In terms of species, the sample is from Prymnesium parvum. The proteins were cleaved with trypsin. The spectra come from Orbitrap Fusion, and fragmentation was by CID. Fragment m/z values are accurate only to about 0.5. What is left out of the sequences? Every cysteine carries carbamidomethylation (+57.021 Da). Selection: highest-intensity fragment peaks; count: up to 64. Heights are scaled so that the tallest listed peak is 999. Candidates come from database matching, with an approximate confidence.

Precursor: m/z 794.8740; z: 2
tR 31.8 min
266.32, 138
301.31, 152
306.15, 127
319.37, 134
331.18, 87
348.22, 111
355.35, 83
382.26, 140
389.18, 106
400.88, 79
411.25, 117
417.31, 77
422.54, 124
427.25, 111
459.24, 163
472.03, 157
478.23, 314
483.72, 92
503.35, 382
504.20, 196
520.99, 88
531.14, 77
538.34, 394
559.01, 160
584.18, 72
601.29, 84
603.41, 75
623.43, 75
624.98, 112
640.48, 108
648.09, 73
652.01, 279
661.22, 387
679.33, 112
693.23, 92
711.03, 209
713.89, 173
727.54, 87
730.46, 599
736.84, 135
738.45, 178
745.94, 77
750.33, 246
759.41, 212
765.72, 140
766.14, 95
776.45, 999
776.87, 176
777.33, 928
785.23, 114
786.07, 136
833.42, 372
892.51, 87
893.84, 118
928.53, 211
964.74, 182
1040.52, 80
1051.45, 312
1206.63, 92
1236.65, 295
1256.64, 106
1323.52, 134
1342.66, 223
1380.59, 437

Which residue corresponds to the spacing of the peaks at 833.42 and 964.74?
Spacing 131.32 -> methionine (M), residue mass 131.04.

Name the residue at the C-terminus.
R (arginine).

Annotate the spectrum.
| m/z | ion |
|---|---|
| 503.35 | y5 |
| 661.22 | y7 |
| 833.42 | y9 |
| 417.31 | y9 2+ |
| 964.74 | y10 |
| 1051.45 | y11 |
| 1236.65 | y13 |
| 1323.52 | y14 |
| 1380.59 | y15 |
| 759.41 | y16 2+ |
| 266.32 | b3 |
| 538.34 | b6 |
| 928.53 | b10 |
| 1256.64 | b14 |
| 738.45 | b8-H2O |
| 786.07 | prec-H2O 2+ |

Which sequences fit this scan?
AHGSANSMTAGTGLSAR - 0.99